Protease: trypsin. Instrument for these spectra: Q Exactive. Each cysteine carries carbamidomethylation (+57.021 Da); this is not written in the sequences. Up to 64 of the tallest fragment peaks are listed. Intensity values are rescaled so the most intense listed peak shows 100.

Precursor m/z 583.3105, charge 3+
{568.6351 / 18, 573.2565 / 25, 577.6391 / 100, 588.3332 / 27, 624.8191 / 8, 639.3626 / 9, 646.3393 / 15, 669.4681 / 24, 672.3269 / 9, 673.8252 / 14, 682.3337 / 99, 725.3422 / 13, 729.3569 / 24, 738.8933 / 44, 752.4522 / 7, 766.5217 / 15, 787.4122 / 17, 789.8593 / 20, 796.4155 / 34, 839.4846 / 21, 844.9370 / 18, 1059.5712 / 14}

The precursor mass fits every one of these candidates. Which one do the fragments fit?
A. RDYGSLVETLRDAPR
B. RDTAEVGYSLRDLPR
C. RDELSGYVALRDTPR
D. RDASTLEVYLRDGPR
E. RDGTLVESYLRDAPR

Answer: B
Count of matched b and y ions: 3 for A, 9 for B, 3 for C, 3 for D and 3 for E.

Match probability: 0.99
Explained peaks: b5+ = 573.2565, parent-NH3+++ = 577.6391, y10++ = 588.3332, b11++ = 624.8191, y5-NH3+ = 639.3626, b6+ = 672.3269, b12-NH3++ = 673.8252, b12++ = 682.3337, b7+ = 729.3569, y13++ = 738.8933, y6-NH3+ = 752.4522, b14++ = 787.4122, y14++ = 796.4155, y7-NH3+ = 839.4846, y9-NH3+ = 1059.5712